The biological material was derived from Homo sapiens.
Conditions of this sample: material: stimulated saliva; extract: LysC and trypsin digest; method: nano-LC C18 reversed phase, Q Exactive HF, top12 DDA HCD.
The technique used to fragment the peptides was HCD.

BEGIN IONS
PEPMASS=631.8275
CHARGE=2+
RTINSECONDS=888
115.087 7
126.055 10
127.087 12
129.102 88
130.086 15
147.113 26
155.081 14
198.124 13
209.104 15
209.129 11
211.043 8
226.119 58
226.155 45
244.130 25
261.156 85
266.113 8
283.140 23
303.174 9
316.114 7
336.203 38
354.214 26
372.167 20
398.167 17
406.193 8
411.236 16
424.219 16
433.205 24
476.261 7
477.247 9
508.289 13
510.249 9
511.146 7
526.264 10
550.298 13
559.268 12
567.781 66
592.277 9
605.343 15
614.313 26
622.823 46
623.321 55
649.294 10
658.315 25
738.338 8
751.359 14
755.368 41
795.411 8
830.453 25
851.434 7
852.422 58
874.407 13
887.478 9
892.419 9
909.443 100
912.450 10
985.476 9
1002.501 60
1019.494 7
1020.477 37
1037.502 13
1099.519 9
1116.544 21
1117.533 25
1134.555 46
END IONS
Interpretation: KPQGPPPQGDNK
Confidence: 99%
Calculated monoisotopic mass: 1261.6415 Da | Intensity explained: 85% | From protein: Basic salivary proline-rich protein 2 (PRB2, P02812)
Fragment annotation:
m/z 127.087: internal GP-CO
m/z 129.102: y1-H2O
m/z 130.086: y1-NH3
m/z 147.113: y1
m/z 155.081: internal GP
m/z 198.124: internal PQ-CO
m/z 209.129: b2-NH3
m/z 226.119: internal PQ
m/z 226.155: b2
m/z 244.130: y2-NH3
m/z 261.156: y2
m/z 283.140: internal PQG
m/z 303.174: b6(2+)
m/z 336.203: b3-H2O
m/z 354.214: b3
m/z 398.167: internal PQGD
m/z 411.236: b4
m/z 433.205: y4
m/z 477.247: internal PQGPP
m/z 508.289: b5
m/z 510.249: y10-H2O(2+)
m/z 559.268: y11-NH3(2+)
m/z 567.781: y11(2+)
m/z 592.277: internal PPPQGD
m/z 605.343: b6
m/z 622.823: parent-H2O(2+)
m/z 623.321: parent-NH3(2+)
m/z 658.315: y6
m/z 738.338: y7-NH3
m/z 755.368: y7
m/z 830.453: b8
m/z 852.422: y8
m/z 887.478: b9
m/z 892.419: y9-NH3
m/z 909.443: y9
m/z 985.476: b10-NH3
m/z 1002.501: b10
m/z 1019.494: y10-H2O
m/z 1020.477: y10-NH3
m/z 1037.502: y10
m/z 1099.519: b11-NH3
m/z 1116.544: b11
m/z 1117.533: y11-NH3
m/z 1134.555: y11